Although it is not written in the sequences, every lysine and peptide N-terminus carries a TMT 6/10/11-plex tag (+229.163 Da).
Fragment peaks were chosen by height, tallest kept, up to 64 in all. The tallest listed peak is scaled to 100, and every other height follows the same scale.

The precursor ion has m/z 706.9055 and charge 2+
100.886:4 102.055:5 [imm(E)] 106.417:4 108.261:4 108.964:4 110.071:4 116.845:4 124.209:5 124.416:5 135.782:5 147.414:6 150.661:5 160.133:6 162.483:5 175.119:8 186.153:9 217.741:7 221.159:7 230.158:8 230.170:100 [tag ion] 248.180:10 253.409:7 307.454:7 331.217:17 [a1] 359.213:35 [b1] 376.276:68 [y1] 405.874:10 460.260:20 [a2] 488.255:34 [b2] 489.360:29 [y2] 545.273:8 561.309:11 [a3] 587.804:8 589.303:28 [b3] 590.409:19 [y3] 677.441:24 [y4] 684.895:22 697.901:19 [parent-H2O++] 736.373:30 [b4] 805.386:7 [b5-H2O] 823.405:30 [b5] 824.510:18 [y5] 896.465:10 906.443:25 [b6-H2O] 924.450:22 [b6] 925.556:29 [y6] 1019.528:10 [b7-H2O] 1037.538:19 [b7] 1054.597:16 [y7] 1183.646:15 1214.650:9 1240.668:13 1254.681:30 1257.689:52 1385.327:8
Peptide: EETFSTLK 99%
Modified residues: only the fixed ones
Chemical formula: C58[13C]8H107N11[15N]2O20
Mass error: +0.0 ppm
Share of listed intensity explained: 67%
Bond coverage: 7 of 7
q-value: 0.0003
Neutral mass: 1411.796 Da
Order not fixed by the main ion series: none

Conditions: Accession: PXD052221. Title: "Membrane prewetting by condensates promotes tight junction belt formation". The sample was taken from Canis lupus familiaris. Conditions of this sample: strain: MDCK-II. The enzyme used for digestion was trypsin. Measured on Orbitrap Fusion Lumos.